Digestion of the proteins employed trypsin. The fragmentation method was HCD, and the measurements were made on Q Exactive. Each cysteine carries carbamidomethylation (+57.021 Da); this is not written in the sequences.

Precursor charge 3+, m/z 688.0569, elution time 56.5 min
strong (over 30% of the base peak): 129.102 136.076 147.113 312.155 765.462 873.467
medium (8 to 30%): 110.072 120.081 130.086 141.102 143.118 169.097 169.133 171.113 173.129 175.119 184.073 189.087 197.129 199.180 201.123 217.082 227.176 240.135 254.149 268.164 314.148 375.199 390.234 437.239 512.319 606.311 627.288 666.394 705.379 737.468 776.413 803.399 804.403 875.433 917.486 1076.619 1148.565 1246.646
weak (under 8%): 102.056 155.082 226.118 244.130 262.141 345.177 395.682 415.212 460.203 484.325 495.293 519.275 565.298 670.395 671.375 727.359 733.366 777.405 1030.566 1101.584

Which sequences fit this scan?
KGVNLPGVPVDLPAVSEKDK - 99%

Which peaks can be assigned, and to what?
102.056: immonium E, 129.102: y1-18, 130.086: y1-17, 147.113: y1, 169.097: b2-17, 244.130: y2-18, 254.149: internal-PGV, 262.141: y2, 268.164: b3-17, 312.155: internal-PVD, 345.177: internal-SEK, 390.234: y3, 437.239: y8^2, 460.203: internal-SEKD, 484.325: a5, 495.293: b5-17, 512.319: b5, 519.275: y4, 565.298: internal-PGVPVD, 606.311: y5, 666.394: b7, 670.395: b14-18^2, 705.379: y6, 737.468: a8, 765.462: b8, 776.413: y7, 873.467: y8, 1076.619: b11, 1101.584: y10

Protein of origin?
Pyruvate kinase (Pyk, O62619), residues 210 to 229.

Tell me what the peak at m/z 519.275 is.
That's y4 at m/z 519.275, in other words the last 4 residues (EKDK), charge 1+.

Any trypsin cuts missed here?
The chain stayed uncut after K1 and K18, which makes 2.